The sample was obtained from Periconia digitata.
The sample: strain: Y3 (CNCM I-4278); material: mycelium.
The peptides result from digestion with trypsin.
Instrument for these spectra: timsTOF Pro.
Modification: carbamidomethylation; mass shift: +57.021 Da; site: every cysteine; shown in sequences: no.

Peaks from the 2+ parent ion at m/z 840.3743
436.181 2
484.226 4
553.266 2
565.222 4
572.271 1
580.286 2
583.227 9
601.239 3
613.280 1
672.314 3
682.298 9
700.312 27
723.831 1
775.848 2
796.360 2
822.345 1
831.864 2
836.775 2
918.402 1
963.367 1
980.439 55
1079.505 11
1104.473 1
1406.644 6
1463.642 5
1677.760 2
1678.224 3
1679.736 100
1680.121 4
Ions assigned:
580.29 y(5)
583.23 b(6)-H2O
601.24 b(6)
672.31 a(7)
682.30 b(7)-H2O
700.31 b(7)
723.83 y(14)-NH3²⁺
775.85 y(15)²⁺
796.36 y(7)
831.86 parent-NH3²⁺
980.44 y(9)
1079.51 y(10)
1406.64 y(13)
1463.64 y(14)
1679.74 parent
Best hit: ESGPTEVPSTDGYNAR (probable, 90%)
PTMs: none
Formula: C69H106N20O29
Backbone bonds with an ion: 7 of 15
Protein's organism: Periconia digitata
Measured neutral mass: 1678.734 Da
Stretches of unproven order: P4-E6, P8-S9, T10-D11, G12-R16